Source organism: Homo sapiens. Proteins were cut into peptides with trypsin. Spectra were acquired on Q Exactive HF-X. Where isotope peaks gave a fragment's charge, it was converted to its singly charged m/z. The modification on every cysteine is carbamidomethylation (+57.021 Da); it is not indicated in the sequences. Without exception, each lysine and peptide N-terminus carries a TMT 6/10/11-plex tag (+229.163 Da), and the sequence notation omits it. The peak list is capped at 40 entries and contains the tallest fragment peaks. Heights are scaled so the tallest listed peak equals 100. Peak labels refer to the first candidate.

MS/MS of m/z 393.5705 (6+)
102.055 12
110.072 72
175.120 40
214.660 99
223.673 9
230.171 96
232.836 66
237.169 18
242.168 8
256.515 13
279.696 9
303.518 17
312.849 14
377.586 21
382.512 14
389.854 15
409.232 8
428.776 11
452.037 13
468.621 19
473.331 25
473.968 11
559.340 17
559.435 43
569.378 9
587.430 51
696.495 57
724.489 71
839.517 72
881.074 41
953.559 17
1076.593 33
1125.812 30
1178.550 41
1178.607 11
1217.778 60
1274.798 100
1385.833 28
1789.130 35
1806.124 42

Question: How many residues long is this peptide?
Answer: Peptide length = 13 residues.

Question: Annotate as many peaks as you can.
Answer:
y8	1274.798
intact tag	230.171
b3	839.517
immonium H	110.072
b2	724.489
y7	1217.778
a2	696.495
b1	587.430
a1	559.435
y9-18	1385.833
y2	473.331
y6^3+	377.586
y9^3+	468.621
y2^2+	237.169
b4	953.559
immonium E	102.055
b2^3+	242.168

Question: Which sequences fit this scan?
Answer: KHDNEGSGSKRPK
Estimated confidence: 99%